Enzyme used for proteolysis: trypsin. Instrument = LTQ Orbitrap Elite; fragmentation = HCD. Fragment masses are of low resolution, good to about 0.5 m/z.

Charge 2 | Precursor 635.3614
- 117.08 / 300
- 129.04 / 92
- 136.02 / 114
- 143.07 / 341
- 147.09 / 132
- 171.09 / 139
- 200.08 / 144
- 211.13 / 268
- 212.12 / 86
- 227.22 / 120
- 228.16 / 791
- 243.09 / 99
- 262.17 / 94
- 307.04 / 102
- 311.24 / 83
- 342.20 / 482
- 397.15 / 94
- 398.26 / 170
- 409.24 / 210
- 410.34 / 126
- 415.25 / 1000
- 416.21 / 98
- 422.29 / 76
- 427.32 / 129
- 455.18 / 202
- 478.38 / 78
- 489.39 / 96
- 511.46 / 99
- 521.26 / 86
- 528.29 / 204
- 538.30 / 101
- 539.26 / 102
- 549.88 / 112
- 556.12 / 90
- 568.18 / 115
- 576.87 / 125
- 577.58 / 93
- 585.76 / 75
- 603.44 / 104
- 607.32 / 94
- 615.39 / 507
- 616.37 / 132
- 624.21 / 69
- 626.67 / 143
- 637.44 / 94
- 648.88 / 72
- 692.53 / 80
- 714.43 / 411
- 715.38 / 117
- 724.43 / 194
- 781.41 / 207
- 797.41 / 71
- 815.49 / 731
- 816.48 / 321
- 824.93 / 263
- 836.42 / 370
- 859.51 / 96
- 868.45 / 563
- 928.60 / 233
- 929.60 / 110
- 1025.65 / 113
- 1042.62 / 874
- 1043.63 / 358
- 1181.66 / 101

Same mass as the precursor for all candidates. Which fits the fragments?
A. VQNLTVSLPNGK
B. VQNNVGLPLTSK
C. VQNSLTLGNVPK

Pick A, VQNLTVSLPNGK. b and y ions matched in the spectrum: 13 for A, 7 for B and 6 for C.

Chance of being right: 99%
Peak annotations:
y1	147.09
y4	415.25
y5	528.29
y6	615.39
y7	714.43
y8	815.49
y9	928.60
y10	1042.62
y11^2+	585.76
b2	228.16
b3	342.20
b4	455.18
y1-H2O	129.04
y4-H2O	397.15
y4-NH3	398.26
y8-H2O	797.41
b2-NH3	211.13
b5-H2O	538.30
b5-NH3	539.26
b6-H2O	637.44
b7-H2O	724.43
a2	200.08
a4	427.32
p-H2O^2+	626.67
y4 isotope	416.21
y6 isotope	616.37
y7 isotope	715.38
y8 isotope	816.48
y9 isotope	929.60
y10 isotope	1043.63